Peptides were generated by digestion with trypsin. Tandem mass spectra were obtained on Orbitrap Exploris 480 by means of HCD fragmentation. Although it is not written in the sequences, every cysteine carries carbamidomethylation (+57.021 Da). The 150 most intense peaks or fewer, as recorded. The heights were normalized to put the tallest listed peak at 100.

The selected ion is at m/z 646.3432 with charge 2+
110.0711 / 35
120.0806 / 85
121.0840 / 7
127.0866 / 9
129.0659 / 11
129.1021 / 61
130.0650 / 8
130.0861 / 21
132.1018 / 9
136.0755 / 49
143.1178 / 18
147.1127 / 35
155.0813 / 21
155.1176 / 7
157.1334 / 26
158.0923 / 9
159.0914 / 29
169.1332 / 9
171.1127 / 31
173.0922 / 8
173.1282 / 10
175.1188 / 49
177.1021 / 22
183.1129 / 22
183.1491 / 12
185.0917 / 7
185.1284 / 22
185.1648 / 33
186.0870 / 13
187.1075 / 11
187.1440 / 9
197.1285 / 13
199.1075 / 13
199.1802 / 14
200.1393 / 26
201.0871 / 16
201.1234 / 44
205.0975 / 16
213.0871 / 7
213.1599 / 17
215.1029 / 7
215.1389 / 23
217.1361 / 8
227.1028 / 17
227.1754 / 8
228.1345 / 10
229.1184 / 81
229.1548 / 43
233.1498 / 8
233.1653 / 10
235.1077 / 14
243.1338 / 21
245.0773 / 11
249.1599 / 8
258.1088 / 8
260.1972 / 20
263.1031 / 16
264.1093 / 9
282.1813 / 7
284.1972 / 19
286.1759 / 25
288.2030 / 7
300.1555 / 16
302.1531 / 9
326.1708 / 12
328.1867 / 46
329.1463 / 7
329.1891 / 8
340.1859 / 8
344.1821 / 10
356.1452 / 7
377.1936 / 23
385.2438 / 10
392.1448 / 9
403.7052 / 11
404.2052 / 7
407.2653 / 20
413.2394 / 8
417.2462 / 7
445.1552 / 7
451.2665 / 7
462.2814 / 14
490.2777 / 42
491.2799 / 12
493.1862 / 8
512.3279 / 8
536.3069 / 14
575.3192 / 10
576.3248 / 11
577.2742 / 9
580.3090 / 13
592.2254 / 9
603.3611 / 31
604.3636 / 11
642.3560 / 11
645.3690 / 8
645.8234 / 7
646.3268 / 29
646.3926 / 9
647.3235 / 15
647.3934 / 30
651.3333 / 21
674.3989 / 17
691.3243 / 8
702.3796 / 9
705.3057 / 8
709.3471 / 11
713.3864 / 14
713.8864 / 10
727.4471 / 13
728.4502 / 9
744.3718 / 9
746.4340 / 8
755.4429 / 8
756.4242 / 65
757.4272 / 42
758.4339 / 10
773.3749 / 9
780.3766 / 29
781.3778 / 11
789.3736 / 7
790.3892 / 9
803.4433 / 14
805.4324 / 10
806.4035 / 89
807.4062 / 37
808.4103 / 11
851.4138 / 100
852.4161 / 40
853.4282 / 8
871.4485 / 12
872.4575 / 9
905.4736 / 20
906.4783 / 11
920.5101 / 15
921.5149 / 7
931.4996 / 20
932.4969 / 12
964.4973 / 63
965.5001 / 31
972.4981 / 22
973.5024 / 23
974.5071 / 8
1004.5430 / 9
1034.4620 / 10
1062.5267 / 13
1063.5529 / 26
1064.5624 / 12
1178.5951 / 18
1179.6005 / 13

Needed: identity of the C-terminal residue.
K, that is, lysine.

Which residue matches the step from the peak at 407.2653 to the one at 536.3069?
Gap 129.0416: glutamate (E), residue mass 129.0426.

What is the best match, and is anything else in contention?
LDVLAEDEFLK
Confidence in the match: 0.99

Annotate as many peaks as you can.
120.0806  imm F
121.0840  imm F isotope
129.1021  y1-H2O
130.0861  y1-NH3
147.1127  y1
201.1234  a2
229.1184  b2
260.1972  y2
284.1972  internal VLA
326.1708  y5^2
328.1867  b3
329.1891  b3 isotope
392.1448  internal DEF
407.2653  y3
413.2394  internal VLAE
445.1552  internal AEDE
536.3069  y4
651.3333  y5
780.3766  y6
781.3778  y6 isotope
851.4138  y7
852.4161  y7 isotope
964.4973  y8
965.5001  y8 isotope
1178.5951  y10
1179.6005  y10 isotope
Probably mixed in: GFITDPLEIER, charge 2, m/z 645.34; its peaks: y1 175.1188, b2 205.0975, y3 417.2462, y6 756.4242, y7 871.4485, y8 972.4981